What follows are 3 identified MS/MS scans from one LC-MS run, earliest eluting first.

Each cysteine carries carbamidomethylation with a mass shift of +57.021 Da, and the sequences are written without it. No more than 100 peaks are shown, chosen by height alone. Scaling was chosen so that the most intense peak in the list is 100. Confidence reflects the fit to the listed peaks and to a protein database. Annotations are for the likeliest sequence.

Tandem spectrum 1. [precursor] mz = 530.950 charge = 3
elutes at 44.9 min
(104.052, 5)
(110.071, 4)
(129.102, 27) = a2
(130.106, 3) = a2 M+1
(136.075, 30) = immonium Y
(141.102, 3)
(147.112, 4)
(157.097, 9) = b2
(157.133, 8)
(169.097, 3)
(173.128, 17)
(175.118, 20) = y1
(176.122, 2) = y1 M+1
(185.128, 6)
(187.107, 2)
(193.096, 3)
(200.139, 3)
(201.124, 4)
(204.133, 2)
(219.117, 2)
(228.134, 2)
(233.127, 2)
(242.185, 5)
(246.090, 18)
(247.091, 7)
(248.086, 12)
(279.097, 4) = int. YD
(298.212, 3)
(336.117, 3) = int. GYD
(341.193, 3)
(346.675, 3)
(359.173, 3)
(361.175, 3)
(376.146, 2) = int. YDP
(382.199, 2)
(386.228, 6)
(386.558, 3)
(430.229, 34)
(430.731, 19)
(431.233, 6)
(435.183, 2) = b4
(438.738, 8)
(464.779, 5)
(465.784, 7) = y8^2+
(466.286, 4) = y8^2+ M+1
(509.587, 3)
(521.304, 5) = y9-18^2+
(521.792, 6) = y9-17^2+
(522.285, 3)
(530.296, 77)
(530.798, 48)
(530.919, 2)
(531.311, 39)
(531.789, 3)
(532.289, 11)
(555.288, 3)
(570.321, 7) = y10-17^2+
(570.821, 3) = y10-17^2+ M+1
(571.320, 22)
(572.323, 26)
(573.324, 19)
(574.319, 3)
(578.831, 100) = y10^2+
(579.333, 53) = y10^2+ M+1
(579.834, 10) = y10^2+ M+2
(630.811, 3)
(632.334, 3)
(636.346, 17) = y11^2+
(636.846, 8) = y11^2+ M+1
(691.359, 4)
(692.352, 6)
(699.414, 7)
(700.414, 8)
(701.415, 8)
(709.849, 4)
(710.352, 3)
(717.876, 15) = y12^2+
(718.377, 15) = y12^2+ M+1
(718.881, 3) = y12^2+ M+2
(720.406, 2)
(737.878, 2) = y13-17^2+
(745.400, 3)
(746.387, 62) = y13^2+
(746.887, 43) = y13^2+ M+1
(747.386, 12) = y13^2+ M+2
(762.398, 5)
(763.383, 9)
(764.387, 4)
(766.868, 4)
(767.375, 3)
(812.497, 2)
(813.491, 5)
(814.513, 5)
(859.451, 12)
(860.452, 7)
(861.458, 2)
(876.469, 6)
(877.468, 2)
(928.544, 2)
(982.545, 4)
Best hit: VGYDPEFGARPVKR (high, 90%)

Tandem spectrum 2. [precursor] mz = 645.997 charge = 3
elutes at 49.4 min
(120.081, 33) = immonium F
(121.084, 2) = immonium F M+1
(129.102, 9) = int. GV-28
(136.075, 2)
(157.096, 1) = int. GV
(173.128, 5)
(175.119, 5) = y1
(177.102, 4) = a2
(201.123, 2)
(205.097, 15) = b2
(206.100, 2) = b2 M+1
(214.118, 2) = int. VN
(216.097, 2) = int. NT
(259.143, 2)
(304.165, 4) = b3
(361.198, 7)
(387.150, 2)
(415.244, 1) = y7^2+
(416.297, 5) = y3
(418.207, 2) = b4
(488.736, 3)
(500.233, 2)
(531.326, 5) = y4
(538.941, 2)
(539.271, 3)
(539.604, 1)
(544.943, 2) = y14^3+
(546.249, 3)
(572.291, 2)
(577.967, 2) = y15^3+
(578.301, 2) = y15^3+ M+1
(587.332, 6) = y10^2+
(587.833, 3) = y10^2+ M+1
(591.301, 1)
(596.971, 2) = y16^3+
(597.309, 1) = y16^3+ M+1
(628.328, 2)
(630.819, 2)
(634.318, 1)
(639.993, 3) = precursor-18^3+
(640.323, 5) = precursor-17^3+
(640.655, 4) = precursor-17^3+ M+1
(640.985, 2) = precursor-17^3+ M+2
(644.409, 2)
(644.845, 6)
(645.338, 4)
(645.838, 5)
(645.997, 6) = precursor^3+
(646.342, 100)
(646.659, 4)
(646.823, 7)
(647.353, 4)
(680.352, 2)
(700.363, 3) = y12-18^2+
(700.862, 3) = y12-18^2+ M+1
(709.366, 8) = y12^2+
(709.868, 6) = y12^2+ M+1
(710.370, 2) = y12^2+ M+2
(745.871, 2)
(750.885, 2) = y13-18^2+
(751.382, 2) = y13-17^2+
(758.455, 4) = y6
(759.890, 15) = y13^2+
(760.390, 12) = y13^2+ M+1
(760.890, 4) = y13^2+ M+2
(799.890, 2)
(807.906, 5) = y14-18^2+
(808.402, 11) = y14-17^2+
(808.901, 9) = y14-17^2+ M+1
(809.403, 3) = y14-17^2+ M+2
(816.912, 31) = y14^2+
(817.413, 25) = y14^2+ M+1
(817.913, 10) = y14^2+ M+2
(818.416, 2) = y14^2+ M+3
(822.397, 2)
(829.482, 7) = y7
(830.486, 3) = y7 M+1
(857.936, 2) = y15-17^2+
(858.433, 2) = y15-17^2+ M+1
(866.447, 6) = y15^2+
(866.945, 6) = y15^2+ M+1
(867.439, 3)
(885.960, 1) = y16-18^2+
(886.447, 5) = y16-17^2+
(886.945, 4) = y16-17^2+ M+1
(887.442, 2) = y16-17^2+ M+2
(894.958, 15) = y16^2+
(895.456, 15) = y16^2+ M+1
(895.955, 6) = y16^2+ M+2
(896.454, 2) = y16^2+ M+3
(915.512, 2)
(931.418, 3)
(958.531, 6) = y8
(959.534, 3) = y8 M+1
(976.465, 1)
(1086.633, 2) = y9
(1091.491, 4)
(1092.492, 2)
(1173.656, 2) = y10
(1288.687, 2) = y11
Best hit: FGVNTEDSKEANIDKLR (very high, 99%)

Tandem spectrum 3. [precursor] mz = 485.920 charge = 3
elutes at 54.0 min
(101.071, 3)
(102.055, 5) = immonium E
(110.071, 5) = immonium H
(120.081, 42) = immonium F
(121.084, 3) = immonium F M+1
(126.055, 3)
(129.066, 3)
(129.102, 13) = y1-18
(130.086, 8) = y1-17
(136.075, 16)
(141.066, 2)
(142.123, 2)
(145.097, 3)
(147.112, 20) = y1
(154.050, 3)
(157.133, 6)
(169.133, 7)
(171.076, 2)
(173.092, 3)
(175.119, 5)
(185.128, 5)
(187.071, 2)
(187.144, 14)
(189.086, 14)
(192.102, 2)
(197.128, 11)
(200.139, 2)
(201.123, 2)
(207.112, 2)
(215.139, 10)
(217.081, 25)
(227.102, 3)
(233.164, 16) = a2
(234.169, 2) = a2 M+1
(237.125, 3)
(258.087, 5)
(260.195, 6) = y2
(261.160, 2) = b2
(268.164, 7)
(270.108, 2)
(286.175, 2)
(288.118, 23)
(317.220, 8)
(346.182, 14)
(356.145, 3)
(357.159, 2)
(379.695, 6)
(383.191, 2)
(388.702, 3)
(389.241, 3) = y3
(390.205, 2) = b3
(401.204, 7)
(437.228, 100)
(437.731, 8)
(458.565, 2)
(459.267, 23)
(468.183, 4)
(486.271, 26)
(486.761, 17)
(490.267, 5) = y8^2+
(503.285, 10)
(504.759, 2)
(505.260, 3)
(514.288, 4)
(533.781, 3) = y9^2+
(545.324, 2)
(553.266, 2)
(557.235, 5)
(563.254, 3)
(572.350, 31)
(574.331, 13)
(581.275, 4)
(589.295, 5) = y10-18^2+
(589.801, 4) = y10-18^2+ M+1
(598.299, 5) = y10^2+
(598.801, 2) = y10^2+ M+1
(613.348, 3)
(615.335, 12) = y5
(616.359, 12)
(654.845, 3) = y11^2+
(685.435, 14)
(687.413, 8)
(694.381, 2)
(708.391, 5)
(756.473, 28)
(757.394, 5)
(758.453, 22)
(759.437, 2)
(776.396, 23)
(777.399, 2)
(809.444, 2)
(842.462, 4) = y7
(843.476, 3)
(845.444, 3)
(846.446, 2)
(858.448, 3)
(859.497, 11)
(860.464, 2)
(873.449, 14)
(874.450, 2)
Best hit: FIESHNIPEELK (very high, 99%)
Apparently also in the isolation window: ITALALQSR [z=2] - y1 175.119, b2 215.139, b3 286.175, y5 574.331, y6 687.413, y7 758.453, y8 859.497

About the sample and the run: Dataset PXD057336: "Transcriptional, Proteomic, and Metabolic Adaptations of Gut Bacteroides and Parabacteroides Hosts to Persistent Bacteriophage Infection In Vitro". Proteins were cut into peptides with trypsin. Acquired on Orbitrap Exploris 480 with HCD.